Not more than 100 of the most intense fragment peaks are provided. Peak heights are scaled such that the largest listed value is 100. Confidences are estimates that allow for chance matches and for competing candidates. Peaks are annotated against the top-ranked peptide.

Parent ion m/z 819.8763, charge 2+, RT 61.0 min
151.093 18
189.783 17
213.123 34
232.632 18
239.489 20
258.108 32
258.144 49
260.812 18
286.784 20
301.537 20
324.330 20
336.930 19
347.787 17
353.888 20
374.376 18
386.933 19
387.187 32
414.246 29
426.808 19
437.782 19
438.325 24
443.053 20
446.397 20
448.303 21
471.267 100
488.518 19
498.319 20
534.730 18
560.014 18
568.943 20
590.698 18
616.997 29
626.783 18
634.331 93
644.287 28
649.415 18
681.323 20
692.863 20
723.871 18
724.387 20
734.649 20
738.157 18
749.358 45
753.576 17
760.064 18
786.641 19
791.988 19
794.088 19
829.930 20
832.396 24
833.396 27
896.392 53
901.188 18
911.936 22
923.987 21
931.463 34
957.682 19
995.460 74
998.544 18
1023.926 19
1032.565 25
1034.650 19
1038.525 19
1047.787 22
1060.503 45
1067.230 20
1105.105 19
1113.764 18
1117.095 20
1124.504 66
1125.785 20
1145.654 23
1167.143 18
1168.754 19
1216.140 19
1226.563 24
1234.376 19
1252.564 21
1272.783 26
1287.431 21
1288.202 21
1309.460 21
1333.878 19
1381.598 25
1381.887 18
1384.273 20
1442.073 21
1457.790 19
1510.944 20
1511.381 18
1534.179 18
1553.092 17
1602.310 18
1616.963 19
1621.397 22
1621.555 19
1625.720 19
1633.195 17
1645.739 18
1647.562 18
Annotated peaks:
414.246	y4
471.267	y5
634.331	y6
749.358	y7
896.392	y8
995.460	y9
1124.504	y10
1252.564	y11
626.783	y11++
1381.598	y12
258.144	b3
387.187	b4
644.287	b6
832.396	y8-CH4SO
931.463	y9-CH4SO
1060.503	y10-CH4SO
Top candidate: SAVEQEVM(+15.99)DYGPAAR
Estimated confidence: 0.99
Modifications: oxidation on M8
Monoisotopic mass: 1637.7355 Da
Share of listed intensity explained: 30%
Bonds covered: 9 of 14
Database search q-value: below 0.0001
Protein match: MI domain-containing protein (CHLRE_09g415800v5, A0A2K3DG12)
Taxon: Chlamydomonas reinhardtii
Precursor neutral mass: 1637.738 Da

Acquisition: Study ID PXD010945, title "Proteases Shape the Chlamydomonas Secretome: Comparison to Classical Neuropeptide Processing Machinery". Origin (species): Chlamydomonas reinhardtii. Conditions of this sample: material: soluble secretome of mating gametes; extract: SDS-PAGE gel slice, tryptic digest. The proteins had been digested by trypsin. What were the spectra measured on? Orbitrap Fusion.